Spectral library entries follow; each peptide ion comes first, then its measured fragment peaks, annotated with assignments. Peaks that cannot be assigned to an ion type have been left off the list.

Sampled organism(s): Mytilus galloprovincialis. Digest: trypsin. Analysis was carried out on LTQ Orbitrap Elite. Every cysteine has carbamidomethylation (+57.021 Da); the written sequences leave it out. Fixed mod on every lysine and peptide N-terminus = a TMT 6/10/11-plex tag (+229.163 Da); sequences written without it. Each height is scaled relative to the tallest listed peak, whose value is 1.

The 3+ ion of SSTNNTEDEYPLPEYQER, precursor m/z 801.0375
	x=1031.514 | rel_int=1.000 | assignment=y8
	x=821.377 | rel_int=0.572 | assignment=y6
	x=136.076 | rel_int=0.566 | assignment=immonium Y
	x=230.170 | rel_int=0.408 | assignment=cleaved tag
	x=733.367 | rel_int=0.310 | assignment=b5
	x=1078.488 | rel_int=0.309 | assignment=b8
	x=1207.519 | rel_int=0.224 | assignment=b9
	x=175.119 | rel_int=0.217 | assignment=y1
	x=619.324 | rel_int=0.216 | assignment=b4
	x=505.282 | rel_int=0.184 | assignment=b3
	x=595.283 | rel_int=0.119 | assignment=y4
	x=934.461 | rel_int=0.115 | assignment=y7
	x=404.235 | rel_int=0.096 | assignment=b2
	x=705.369 | rel_int=0.084 | assignment=a5
Confidence: secure